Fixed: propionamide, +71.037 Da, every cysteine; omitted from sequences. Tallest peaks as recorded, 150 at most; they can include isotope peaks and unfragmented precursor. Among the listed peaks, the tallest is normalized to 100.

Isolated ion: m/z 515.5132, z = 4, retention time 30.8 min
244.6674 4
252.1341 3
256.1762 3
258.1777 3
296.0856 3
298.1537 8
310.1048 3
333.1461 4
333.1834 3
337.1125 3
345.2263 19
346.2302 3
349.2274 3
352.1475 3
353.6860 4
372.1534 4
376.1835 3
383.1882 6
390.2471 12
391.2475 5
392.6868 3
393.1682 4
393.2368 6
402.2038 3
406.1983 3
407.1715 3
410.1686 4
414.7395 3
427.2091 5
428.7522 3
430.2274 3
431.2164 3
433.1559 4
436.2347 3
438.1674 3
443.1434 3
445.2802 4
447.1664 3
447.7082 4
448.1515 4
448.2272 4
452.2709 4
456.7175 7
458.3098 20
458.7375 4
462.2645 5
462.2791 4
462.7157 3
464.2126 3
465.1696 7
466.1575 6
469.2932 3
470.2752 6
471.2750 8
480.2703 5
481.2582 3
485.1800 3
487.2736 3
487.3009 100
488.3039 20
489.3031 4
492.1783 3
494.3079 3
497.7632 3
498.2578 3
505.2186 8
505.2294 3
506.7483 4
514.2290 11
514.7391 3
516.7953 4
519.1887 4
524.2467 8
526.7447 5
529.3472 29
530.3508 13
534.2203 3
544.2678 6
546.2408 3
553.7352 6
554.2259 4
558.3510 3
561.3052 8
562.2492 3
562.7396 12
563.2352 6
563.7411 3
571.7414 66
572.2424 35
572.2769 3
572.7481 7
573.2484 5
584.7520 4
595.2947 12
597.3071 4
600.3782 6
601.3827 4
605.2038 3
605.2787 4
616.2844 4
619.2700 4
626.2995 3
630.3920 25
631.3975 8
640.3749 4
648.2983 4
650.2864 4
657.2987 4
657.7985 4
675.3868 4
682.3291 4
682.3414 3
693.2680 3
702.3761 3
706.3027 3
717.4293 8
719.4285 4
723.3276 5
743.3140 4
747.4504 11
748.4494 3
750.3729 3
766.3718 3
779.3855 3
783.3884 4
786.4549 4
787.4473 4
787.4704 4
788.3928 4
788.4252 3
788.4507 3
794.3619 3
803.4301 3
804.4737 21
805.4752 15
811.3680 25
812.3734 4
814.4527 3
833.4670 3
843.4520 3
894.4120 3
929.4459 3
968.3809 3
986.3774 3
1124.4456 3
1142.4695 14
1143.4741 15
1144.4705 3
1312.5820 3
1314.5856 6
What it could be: {"RVHSDSETDDIGFIPSKR": 0.99}
Elemental formula: C87H139N27O31; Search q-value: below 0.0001; Protein's organism: Homo sapiens; Precursor neutral mass: 2058.024 Da; Order taken from the database: R1-V2, S16-R18
Explained peaks:
b2: 256.1762
b5²⁺: 298.1537
y3: 390.2471
y3+i: 391.2475
b3: 393.2368
int. DSET: 433.1559
b8-H2O²⁺: 447.7082
a4: 452.2709
b8²⁺: 456.7175
b4-H2O: 462.2645
y4-H2O: 469.2932
y4-NH3: 470.2752
b4: 480.2703
y4: 487.3009
y4+i: 488.3039
y4+2i: 489.3031
b9-H2O²⁺: 505.2186
b10-H2O²⁺: 562.7396
b10²⁺: 571.7414
b10²⁺+i: 572.2424
b10²⁺+2i: 572.7481
b10²⁺+3i: 573.2484
b5: 595.2947
y5: 600.3782
y5+i: 601.3827
b11-H2O²⁺: 619.2700
b6: 682.3291
y6: 747.4504
y6+i: 748.4494
y7-H2O: 786.4549
y7-NH3: 787.4473
y7: 804.4737
y7+i: 805.4752
b7: 811.3680
b7+i: 812.3734
b8-H2O: 894.4120
b10: 1142.4695
b10+i: 1143.4741
b10+2i: 1144.4705
b12: 1312.5820

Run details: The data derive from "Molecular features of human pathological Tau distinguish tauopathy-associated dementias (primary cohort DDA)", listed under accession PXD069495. Organism of origin: Homo sapiens. Sample conditions: material: cerebral cortex; clinical group: Alzheimer disease; extract: sarkosyl-insoluble fraction. The proteins underwent trypsin digestion. Spectra from timsTOF Pro.